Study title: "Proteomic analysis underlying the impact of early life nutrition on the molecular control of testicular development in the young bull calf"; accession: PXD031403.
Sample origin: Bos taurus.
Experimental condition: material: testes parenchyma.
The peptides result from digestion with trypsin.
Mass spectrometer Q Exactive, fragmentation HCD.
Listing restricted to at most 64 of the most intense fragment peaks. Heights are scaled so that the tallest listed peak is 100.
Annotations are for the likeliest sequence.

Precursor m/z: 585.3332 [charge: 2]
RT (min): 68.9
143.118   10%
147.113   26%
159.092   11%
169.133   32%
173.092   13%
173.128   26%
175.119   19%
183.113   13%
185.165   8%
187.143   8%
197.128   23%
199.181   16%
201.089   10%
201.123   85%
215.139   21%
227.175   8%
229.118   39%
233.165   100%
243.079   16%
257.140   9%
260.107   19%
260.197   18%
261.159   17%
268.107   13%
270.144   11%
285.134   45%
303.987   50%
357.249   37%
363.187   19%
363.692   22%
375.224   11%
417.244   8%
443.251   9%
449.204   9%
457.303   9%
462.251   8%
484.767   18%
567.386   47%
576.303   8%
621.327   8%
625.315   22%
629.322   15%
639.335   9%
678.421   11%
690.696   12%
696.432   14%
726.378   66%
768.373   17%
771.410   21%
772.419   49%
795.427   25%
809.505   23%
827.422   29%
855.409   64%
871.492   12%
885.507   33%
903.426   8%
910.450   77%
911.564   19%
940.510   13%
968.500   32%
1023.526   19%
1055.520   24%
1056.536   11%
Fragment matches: 147.11 (y1) | 260.20 (y2) | 357.25 (y3) | 567.39 (y5) | 696.43 (y6) | 809.51 (y7) | 260.11 (b2) | 678.42 (y6-H2O)
ID: VC[Carbamidomethyl]TLEPLPIK, probable, 90%
Mods: carbamidomethylation on C2 | Elemental formula: C53H92N12O15S | Monoisotopic mass: 1168.6526 Da | Backbone bonds with an ion: 7 of 9 | Source protein: A-kinase anchoring protein 9 (AKAP9, A0A3Q1MK49) | Species: Bos taurus | Residues whose order the peaks leave open: V1-C2, P6-L7